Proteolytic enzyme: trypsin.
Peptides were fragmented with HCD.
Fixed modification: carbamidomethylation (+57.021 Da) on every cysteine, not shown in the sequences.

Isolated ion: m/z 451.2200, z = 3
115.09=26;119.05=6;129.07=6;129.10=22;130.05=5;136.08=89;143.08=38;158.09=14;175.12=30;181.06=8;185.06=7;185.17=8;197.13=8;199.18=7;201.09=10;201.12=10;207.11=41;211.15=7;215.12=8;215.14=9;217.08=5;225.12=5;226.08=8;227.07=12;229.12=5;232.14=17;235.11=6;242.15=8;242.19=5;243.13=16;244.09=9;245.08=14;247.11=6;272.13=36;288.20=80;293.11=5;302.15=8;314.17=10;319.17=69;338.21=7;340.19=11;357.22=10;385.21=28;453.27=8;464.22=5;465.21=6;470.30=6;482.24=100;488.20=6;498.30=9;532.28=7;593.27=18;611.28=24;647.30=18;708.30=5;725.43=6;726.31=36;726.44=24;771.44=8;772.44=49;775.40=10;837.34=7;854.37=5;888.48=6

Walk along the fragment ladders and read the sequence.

Taking the precursor at m/z 451.2200 with its charge of 3+, we get a neutral mass of 1350.638 Da.

y series from the C-terminal end, starting value H2O + H+ (19.018):
y1 175.12: +156.10 = R
y2 232.14: +57.02 = G
y3 319.17: +87.03 = S
y4 482.24: +163.07 = Y
y5 611.28: +129.04 = E
y6 726.31: +115.03 = D
y7 854.37: +128.06 = Q
From the last y ion up to MH+: 497.28 = a stretch that the mass alone does not identify

Reading from the N-terminal end, the b series starts at a proton (1.007):
b2 143.08: +142.07 = maybe A + A
b3 272.13: +129.05 = E
b4 385.21: +113.08 = L/I
b5 498.30: +113.09 = L/I

From these steps alone: [gap 142.07]ELLQDEYSGR. L = Leu or Ile.

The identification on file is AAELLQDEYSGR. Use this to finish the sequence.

AA accounts for the 142.07 gap (calc. 142.074).
Peptide mass: 1350.642 Da (calculated).

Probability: 90%
Fragment assignments:
y1	175.12
y2	232.14
y3	319.17
y4	482.24
y5	611.28
y6	726.31
y7	854.37
b2	143.08
b3	272.13
b4	385.21
b5	498.30
y1-NH3	158.09
y2-NH3	215.12
y3-NH3	302.15
y4-H2O	464.22
y4-NH3	465.21
y5-H2O	593.27
y6-H2O	708.30
y7-NH3	837.34
a2	115.09
a4	357.22
a5	470.30
internal-AE	201.09
internal-EL-CO	215.14
internal-DE-CO	217.08
internal-EL-H2O	225.12
internal-DE-H2O	227.07
internal-LQ	242.15
internal-EL	243.13
internal-QD	244.09
internal-DE	245.08
internal-EY	293.11
internal-AEL	314.17
imm Y	136.08